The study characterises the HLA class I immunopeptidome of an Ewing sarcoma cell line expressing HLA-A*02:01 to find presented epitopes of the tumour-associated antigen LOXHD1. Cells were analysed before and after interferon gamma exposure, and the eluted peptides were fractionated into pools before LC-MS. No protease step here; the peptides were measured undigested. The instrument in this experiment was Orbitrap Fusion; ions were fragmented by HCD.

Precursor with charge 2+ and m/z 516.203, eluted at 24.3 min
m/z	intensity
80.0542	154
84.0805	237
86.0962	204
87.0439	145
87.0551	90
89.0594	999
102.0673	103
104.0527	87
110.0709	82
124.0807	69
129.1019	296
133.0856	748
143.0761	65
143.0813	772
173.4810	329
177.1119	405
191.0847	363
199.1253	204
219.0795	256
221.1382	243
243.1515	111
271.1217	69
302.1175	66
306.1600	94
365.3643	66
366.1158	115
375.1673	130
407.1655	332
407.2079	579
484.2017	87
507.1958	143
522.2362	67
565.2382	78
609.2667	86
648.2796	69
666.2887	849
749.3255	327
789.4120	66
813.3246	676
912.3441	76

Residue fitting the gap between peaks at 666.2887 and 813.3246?
It works out to 147.0359, which fits methionine (M) with oxidation (residue mass 147.0354).

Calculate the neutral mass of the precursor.
Mass (neutral) 1030.391 Da, computed as (m/z − 1.00728) × 2.

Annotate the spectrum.
- y3, 407.2079
- y4, 522.2362
- y5, 609.2667
- y6, 666.2887
- y7, 813.3246
- y7++, 407.1655
- b2, 219.0795
- b3, 366.1158
- b8, 912.3441
- y6-H2O, 648.2796
- y7-CH4SO, 749.3255
- y7-CH4SO++, 375.1673
- b3-CH4SO, 302.1175
- a2, 191.0847
- prec-CH4SO++, 484.2017
- prec-H2O++, 507.1958
- Imm-M, 104.0527

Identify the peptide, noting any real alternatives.
SMM[Oxidation]GSDMRT
Match confidence: secure

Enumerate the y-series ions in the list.
y3, y4, y5, y6 and y7.

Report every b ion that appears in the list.
b2, b3 and b8.

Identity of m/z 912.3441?
The peak at m/z 912.3441 belongs to b8, i.e. the first 8 residues (SMMGSDMR), charge 1+.

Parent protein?
Splicing factor, proline- and glutamine-rich (SFPQ, P23246), residues 656 to 664.